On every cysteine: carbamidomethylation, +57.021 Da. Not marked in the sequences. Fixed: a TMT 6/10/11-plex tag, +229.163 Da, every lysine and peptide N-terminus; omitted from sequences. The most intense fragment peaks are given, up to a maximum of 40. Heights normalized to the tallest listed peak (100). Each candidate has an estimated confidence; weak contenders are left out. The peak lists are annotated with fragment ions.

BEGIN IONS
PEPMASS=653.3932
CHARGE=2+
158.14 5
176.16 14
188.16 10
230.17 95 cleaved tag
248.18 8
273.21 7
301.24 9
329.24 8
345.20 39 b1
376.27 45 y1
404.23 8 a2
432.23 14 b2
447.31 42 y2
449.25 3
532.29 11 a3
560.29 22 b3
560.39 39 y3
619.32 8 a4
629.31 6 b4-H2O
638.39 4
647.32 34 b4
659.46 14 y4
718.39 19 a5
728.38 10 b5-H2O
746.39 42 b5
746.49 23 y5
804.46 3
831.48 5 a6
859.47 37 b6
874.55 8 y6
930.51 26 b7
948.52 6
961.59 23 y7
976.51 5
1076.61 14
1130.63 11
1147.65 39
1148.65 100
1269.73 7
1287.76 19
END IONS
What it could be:
#1 DSQSVLAK: 99%
Modifications: only the fixed ones | Formula: C51[13C]8H102N12[15N]2O18 | Theoretical neutral mass: 1304.7706 Da | Intensity explained: 68% | Bonds covered: 7 of 7 | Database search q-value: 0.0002 | Residues the ladder does not order: none

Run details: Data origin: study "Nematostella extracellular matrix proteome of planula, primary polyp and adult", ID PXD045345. Species of origin: Nematostella vectensis. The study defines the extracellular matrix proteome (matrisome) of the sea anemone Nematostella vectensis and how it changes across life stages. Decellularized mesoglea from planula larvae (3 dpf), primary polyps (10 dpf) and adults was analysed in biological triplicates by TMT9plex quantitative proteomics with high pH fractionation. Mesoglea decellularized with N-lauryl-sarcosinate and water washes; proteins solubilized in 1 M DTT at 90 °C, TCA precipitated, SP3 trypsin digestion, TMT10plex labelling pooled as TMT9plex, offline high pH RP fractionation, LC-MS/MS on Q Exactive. The sample: material: decellularized mesoglea (extracellular matrix). Digestion enzyme: trypsin. Instrument used: Q Exactive.